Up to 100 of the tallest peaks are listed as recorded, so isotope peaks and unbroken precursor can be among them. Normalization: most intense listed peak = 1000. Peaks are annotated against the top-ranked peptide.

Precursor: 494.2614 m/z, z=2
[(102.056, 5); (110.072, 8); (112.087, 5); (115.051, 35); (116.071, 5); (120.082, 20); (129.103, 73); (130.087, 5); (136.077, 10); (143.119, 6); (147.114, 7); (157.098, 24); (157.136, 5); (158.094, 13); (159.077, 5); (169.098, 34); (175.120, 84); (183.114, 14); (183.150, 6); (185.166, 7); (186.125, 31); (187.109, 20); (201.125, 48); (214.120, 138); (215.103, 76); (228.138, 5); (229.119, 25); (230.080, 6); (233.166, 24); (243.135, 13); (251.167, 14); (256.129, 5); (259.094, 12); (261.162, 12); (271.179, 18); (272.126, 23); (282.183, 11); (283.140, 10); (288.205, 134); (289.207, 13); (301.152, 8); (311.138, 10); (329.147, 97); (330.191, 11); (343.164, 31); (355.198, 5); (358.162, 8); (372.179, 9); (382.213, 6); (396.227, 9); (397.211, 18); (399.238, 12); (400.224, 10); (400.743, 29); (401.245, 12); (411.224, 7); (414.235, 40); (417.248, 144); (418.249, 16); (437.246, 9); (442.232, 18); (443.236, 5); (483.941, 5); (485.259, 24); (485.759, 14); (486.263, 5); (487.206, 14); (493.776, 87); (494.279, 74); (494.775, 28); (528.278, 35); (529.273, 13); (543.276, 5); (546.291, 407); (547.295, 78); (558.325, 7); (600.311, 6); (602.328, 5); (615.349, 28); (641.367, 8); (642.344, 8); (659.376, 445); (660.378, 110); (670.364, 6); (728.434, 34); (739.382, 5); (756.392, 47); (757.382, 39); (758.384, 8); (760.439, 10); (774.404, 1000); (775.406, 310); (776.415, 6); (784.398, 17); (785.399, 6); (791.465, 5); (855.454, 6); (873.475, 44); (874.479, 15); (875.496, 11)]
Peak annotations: y1 at 175.120, y2 at 288.205, y3 at 417.248, y4 at 546.291, y5 at 659.376, y5^2 at 330.191, y6 at 774.404, y7 at 873.475, b2 at 115.051, b3 at 214.120, b4 at 329.147, b5 at 442.232, y1-NH3 at 158.094, y2-NH3 at 271.179, y3-H2O at 399.238, y3-NH3 at 400.224, y4-H2O at 528.278, y5-H2O at 641.367, y5-NH3 at 642.344, y6-H2O at 756.392, y6-NH3 at 757.382, y7-H2O at 855.454, b4-H2O at 311.138, a3 at 186.125, a4 at 301.152, a5 at 414.235, p-H2O^2 at 485.259, internal-GV-CO at 129.103, internal-GV at 157.098, internal-VD-CO at 187.109, internal-DL-CO at 201.125, internal-VD at 215.103, internal-DL at 229.119, internal-LE at 243.135, internal-EE at 259.094, internal-GVD at 272.126, internal-DLE at 358.162, internal-LEE at 372.179, internal-DLEE at 487.206, Imm-E at 102.056, Imm-R-NH3 at 112.087, y2+i at 289.207, y3+i at 418.249, b5+i at 443.236, p-H2O^2+i at 485.759, p-H2O^2+2i at 486.263, y4+i at 547.295, y5+i at 660.378, y6-NH3+i at 758.384, y6+i at 775.406, y6+2i at 776.415, y7+i at 874.479
Plausible peptides:
#1 GGVDLEELR (confident, 99%)
Monoisotopic mass: 986.5033 Da; Error: +5.0 ppm; Explained intensity: 84%; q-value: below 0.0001; Source protein: Probable glycine dehydrogenase (decarboxylating) subunit 2 (gcvPB, A0A8S0X104); Protein positions: 195-203; Precursor neutral mass: 986.508 Da; Residues the ladder does not order: none

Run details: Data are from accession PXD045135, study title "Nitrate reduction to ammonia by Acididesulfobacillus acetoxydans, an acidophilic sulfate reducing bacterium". This sample is of Acididesulfobacillus acetoxydans origin. Conditions of this sample: strain: DSM 29876; material: cells; medium: anoxic basal medium with glycerol and yeast extract; time: mid-exponential phase; treatment: nitrate as electron acceptor (20 mM nitrate). Protease used: trypsin. The mass spectrometer used was Orbitrap Exploris 480, with HCD as the fragmentation method.